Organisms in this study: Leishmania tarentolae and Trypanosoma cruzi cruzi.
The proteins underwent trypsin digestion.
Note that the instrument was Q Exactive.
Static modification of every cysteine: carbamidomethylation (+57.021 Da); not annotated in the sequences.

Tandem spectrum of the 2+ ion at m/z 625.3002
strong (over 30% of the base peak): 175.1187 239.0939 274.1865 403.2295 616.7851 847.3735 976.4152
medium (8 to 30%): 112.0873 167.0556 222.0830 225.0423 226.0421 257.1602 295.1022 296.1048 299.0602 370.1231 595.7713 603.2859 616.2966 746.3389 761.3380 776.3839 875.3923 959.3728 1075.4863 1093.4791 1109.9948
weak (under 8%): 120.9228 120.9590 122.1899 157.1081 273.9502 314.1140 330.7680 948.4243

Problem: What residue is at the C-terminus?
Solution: Arginine (R).

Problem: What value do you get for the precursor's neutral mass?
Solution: Using (m/z − 1.00728) × 2, the mass is 1248.586 Da.

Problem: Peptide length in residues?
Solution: Residues: 10.

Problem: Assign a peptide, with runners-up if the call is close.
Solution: RAFENNDEVR (secure)

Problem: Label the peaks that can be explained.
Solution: 175.1187 -> y1; 274.1865 -> y2; 403.2295 -> y3; 746.3389 -> y6; 875.3923 -> y7; 1093.4791 -> y9; 847.3735 -> b7; 976.4152 -> b8; 1075.4863 -> b9; 157.1081 -> y1-H2O; 257.1602 -> y2-NH3; 959.3728 -> b8-NH3; 616.2966 -> precursor-H2O++; 616.7851 -> precursor-NH3++; 112.0873 -> immonium R-NH3

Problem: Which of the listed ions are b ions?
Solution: b7, b8 and b9.

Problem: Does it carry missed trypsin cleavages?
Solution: Cleavage did not occur after R1; the total is 1.

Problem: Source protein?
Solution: Uncharacterized protein (C3747_22g1705c, A0A2V2WK95, Trypanosoma cruzi), residues 37 to 46.